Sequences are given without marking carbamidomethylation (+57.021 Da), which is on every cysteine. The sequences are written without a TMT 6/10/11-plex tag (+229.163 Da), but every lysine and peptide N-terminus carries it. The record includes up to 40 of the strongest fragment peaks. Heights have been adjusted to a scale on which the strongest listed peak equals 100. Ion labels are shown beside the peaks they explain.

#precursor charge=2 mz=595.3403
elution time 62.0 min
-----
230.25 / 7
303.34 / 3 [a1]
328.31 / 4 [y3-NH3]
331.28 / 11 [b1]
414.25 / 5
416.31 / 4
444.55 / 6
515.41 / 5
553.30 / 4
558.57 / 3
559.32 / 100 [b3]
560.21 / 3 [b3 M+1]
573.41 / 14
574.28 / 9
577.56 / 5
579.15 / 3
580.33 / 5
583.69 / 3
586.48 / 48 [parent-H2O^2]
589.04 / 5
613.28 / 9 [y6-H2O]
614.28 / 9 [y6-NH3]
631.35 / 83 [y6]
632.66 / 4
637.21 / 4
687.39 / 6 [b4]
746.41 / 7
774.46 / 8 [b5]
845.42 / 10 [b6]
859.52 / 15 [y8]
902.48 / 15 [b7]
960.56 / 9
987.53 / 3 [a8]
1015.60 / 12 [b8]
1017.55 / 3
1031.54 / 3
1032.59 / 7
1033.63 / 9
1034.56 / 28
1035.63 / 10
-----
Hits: {"TLDQSAGLR": "firm"}
PTMs: only the fixed ones | Calculated mass: 1188.6665 Da | Precursor mass error: -0.4 ppm | Intensity explained: 68% | Bonds covered: 7 of 8 | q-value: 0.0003 | Source protein: DDB1-CUL4 associated factor (PAPYR_8377, A0ABQ8UG83) | Residues: 217-225 | Protein's organism: Paratrimastix pyriformis | Neutral mass: 1188.666 Da | Order not fixed by the main ion series: L2-D3

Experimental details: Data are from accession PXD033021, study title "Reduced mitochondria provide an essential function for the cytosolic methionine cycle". Sample source (organism): Paratrimastix pyriformis. The sample: material: cells; tmt channels: differential centrifugation subcellular fractions (LOPIT). Digestion enzyme: trypsin. Fragmentation by CID; spectra measured on Orbitrap Fusion. MS2 resolution: low (0.5 m/z tolerance).